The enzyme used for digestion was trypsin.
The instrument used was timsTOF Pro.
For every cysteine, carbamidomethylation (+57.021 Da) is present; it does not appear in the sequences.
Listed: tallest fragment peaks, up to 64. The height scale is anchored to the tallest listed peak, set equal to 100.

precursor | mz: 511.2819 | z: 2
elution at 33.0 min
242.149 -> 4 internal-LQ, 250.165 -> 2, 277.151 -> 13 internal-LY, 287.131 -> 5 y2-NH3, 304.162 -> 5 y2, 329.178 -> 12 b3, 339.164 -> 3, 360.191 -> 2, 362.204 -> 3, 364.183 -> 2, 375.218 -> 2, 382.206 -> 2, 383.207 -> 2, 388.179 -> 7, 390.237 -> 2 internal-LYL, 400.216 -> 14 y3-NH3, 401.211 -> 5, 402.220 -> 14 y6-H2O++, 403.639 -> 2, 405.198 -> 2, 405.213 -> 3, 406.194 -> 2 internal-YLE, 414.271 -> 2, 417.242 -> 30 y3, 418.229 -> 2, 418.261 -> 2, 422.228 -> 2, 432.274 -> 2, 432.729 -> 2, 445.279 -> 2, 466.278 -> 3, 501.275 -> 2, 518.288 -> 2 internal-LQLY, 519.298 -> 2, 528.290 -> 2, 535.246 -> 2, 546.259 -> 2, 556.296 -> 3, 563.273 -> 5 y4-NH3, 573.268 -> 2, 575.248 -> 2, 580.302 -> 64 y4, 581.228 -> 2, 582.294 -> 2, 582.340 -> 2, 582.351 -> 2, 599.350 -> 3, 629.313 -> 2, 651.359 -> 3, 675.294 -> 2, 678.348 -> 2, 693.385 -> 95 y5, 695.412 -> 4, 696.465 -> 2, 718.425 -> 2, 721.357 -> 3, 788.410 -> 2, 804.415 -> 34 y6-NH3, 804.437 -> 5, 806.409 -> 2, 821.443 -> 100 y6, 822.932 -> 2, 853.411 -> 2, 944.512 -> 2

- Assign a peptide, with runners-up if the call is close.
  SLQLYLER, 99%

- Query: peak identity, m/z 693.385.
  Peak m/z 693.385 -> y5: the last 5 residues (LYLER), charge 1+.

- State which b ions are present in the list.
  b3.

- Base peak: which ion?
  m/z 821.443 is y6: the last 6 residues (QLYLER), charge 1+.

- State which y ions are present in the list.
  y2, y3, y4, y5 and y6.